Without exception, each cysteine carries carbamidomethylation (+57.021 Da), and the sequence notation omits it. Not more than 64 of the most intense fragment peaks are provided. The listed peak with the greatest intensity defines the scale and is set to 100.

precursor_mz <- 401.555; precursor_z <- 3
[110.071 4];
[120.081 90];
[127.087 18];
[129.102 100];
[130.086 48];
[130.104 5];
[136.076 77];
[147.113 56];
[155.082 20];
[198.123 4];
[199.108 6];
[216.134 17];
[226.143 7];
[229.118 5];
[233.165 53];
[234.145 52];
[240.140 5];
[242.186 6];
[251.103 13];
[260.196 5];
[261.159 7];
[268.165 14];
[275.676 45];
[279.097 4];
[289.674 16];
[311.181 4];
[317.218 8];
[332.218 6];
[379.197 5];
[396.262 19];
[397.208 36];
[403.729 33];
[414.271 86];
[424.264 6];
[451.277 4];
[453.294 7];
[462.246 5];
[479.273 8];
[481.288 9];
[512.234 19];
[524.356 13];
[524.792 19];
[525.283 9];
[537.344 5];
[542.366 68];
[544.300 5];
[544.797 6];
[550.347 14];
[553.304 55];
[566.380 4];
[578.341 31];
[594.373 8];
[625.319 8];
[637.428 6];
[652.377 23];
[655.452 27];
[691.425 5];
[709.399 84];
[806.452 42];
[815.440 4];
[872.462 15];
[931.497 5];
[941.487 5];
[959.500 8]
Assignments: 147.113 = y1+, 234.145 = y2+, 397.208 = y3+, 199.108 = y3++, 512.234 = y4+, 625.319 = y5+, 524.792 = y9++, 553.304 = y10++, 155.082 = b2+, 479.273 = b5+, 240.140 = b5++, 578.341 = b6+, 289.674 = b6++, 691.425 = b7+, 806.452 = b8+, 403.729 = b8++, 129.102 = y1-H2O+, 130.086 = y1-NH3+, 216.134 = y2-H2O+, 379.197 = y3-H2O+, 544.300 = y10-H2O++, 462.246 = b5-NH3+, 127.087 = a2+, 451.277 = a5+, 550.347 = a6+, 229.118 = internal ID, 251.103 = internal YS, 279.097 = internal DY, 311.181 = internal GPR, 424.264 = internal PRAV, 652.377 = internal PRAVID, 136.076 = imm. Y, 130.104 = y1-H2O+ isotope, 544.797 = y10-H2O++ isotope
First choice: PGPRAVIDYSK, 99%
Theoretical neutral mass: 1201.6455 Da; Share of listed intensity explained: 55%; Backbone bonds with an ion: 8 of 10; Observed mass: 1201.643 Da; Order not shown by the fragments: P3-A5

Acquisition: Recorded for this sample: run type: standard. The peptide ions were fragmented by HCD. No biological sample was used; the peptides were synthesised.